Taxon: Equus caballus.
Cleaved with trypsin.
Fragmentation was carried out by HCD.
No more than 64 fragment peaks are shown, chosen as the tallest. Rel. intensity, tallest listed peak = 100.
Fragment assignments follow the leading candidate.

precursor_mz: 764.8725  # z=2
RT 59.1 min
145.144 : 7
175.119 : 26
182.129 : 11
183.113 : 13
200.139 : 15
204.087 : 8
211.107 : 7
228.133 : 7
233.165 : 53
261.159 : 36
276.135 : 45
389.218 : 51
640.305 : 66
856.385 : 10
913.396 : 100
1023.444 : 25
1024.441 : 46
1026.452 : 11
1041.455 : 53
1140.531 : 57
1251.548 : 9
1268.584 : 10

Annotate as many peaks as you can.
175.119: y1; 640.305: y5; 856.385: y7; 913.396: y8; 1041.455: y9; 1140.531: y10; 1268.584: y11; 261.159: b2; 389.218: b3; 1023.444: y9-H2O; 1024.441: y9-NH3; 1251.548: y11-NH3; 233.165: a2; 200.139: int. QV-CO; 228.133: int. QV; 276.135: int. FQ

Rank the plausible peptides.
1. LFQVQGTDSYNTR, 0.99

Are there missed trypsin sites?
Missed sites: 0.